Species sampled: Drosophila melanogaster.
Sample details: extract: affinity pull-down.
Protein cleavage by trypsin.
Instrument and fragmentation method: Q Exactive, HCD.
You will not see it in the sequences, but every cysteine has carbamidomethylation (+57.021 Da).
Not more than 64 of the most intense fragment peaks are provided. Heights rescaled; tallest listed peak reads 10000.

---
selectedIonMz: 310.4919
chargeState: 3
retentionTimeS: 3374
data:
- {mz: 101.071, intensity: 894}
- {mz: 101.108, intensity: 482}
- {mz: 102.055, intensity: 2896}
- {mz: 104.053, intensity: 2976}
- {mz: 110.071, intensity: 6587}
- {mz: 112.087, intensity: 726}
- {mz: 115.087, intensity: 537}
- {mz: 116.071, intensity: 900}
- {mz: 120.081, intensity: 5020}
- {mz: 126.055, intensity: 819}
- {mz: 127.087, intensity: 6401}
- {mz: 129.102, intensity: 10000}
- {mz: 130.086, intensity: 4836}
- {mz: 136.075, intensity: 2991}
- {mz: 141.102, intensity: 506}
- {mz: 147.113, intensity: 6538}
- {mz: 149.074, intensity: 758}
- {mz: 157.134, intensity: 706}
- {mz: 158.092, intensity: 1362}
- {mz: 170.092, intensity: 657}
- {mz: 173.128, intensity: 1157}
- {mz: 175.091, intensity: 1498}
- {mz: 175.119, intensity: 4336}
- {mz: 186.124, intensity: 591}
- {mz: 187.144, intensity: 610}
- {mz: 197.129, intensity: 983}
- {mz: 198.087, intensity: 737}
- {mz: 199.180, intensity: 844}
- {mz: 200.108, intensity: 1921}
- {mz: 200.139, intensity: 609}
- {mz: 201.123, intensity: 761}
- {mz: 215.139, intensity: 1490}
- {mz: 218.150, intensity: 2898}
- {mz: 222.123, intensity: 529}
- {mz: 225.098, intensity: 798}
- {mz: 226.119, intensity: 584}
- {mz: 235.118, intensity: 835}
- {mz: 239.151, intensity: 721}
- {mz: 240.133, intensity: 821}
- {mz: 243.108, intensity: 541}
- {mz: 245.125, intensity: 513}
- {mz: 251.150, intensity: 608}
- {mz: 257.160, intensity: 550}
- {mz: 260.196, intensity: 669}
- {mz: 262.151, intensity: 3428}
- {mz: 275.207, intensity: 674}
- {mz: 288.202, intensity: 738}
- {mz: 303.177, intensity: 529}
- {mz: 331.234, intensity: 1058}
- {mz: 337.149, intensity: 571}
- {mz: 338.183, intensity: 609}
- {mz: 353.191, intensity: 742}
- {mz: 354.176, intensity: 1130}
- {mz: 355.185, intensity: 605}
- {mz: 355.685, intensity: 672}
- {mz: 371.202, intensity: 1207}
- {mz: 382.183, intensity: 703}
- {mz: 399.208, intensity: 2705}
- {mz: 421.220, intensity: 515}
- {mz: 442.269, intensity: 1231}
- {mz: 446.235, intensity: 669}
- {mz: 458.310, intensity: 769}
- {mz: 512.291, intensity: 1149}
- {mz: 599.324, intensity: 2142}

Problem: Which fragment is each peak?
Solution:
imm(Q) 101.071
imm(M) 104.053
imm(H) 110.071
imm(R-NH3) 112.087
y1-NH3+ 158.092
a2+ 175.091
y1+ 175.119
y3++ 200.108
y2-NH3+ 245.125
y2+ 262.151
int(SLH) 338.183
y6-NH3++ 355.685
y3-NH3+ 382.183
y3+ 399.208
y4+ 512.291
y5+ 599.324

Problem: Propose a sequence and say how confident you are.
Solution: AMQSLHSR
Chance of being right: 0.99
Close rivals: none close

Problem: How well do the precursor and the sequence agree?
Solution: m/z (calc) = 310.4922; error = -1.1 ppm.

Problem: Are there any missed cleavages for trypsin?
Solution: None present.

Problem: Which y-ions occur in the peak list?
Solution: y1, y2, y3, y4 and y5.

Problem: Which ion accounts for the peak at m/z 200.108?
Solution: m/z 200.108 = y3++; the last 3 residues (HSR), charge 2+.